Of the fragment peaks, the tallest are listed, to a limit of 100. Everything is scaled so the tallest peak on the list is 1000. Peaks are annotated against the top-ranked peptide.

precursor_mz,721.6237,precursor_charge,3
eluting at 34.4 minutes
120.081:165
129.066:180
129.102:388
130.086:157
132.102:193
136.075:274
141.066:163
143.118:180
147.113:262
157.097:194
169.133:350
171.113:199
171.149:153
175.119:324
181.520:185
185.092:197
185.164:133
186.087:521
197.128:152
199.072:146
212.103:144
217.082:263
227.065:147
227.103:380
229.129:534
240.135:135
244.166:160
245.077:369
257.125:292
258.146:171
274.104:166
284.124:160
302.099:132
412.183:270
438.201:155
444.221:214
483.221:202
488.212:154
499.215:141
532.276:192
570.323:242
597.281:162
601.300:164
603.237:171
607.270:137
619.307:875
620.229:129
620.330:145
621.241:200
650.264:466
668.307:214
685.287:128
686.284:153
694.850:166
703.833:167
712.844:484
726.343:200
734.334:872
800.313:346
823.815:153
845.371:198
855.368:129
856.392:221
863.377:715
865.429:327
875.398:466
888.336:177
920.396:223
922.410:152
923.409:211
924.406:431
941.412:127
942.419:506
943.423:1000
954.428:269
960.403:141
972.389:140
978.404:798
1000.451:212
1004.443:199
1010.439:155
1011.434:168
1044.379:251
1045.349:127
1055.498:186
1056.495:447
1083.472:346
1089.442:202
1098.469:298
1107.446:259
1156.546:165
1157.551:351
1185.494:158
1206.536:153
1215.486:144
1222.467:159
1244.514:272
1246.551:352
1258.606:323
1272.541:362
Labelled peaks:
132.102 y1 +L
532.276 y4 +RDE
619.307 y5 +S
734.334 y6 +D
863.377 y7 +E
978.404 y8 +D
1107.446 y9 +E
1222.467 y10 +D
129.066 b2 +AG
186.087 b3 +G
257.125 b4 +A
483.221 b6 +PE
668.307 b9 +GGA
601.300 y5-H2O
845.371 y7-H2O
960.403 y8-H2O
1089.442 y9-H2O
229.129 a4
274.104 internal SGE
284.124 internal PEG
302.099 internal GED
412.183 internal PEGGA
488.212 internal EDSR
499.215 internal PEGGAS
Candidates:
  AGGAPEGGASGEDEDEDSRDEL - very strong, 99%
Chemical formula: C83H127N25O43 | Calculated monoisotopic mass: 2161.8520 Da | Precursor error: -1.2 ppm | Backbone bonds with an ion: 13 of 21 | Source protein: Luminal-binding protein 4 (KIW84_070671, A0A9D4ZUR5) | Residues: 660-681 | Stretches of unproven order: A1-G2, P5-E6, G7-A9, S10-E12, R19-E21

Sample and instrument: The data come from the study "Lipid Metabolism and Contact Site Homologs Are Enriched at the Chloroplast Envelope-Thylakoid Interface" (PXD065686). The sample originates from Lathyrus oleraceus. Recorded for this sample: material: chloroplast membrane fraction; extract: sucrose gradient membrane fraction, in-gel tryptic digest. Proteolytic enzyme: trypsin. The instrument used was Orbitrap Eclipse.